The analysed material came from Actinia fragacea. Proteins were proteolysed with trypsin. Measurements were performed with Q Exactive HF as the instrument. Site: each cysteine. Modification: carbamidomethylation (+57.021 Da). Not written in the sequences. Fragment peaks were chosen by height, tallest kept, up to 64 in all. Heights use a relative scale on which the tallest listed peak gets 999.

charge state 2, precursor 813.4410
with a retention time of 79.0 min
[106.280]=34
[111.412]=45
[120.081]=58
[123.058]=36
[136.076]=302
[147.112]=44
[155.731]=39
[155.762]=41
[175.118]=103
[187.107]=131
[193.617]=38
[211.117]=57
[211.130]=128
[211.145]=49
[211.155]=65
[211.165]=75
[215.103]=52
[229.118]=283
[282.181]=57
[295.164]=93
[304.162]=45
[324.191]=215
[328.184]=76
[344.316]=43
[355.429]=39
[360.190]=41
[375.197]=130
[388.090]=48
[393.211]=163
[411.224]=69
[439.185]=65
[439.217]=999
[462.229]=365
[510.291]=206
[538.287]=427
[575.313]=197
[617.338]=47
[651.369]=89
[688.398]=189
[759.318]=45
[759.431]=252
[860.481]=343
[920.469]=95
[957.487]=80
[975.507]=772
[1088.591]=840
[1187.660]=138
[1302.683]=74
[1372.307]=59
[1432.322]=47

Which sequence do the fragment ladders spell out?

From precursor m/z 813.4410 and charge 2+, the neutral mass comes to 1624.867 Da.

y series, read from the C-terminus, beginning at water plus a proton (19.018):
y1 175.118: +156.100 = R
y2 304.162: +129.044 = E
y3 375.197: +71.035 = A
y4 462.229: +87.032 = S
y5 575.313: +113.084 = L/I
y6 688.398: +113.085 = L/I
y7 759.431: +71.033 = A
y8 860.481: +101.050 = T
y9 975.507: +115.026 = D
y10 1088.591: +113.084 = L/I
y11 1187.660: +99.069 = V
y12 1302.683: +115.023 = D
Subtracting the last y ion from MH+: 323.19 = a gap that this step does not resolve

b ions, from the N-terminus, starting at a proton (1.007):
b ion 324.191: +323.184 = a gap that this step does not resolve
b ion 439.217: +115.026 = D
b ion 538.287: +99.070 = V
b ion 651.369: +113.082 = L/I

Sequence with mass gaps: {323.184}DVLDTALLSAER. Any L could be I.

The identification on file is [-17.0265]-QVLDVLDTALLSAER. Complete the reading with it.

323.184 = [-17.0265]-QVL (calculated 323.185)
The whole peptide comes to 1624.867 Da, against 1624.867 measured.

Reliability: 0.99
Explained peaks: 175.118 = y(1)+, 304.162 = y(2)+, 375.197 = y(3)+, 462.229 = y(4)+, 575.313 = y(5)+, 688.398 = y(6)+, 759.431 = y(7)+, 860.481 = y(8)+, 975.507 = y(9)+, 1088.591 = y(10)+, 1187.660 = y(11)+, 1302.683 = y(12)+, 324.191 = b(3)+, 439.217 = b(4)+, 538.287 = b(5)+, 651.369 = b(6)+, 920.469 = b(9)-H2O+, 411.224 = a(4)+, 510.291 = a(5)+, 187.107 = int DV-CO, 215.103 = int DV, 229.118 = int LD, 328.184 = int VLD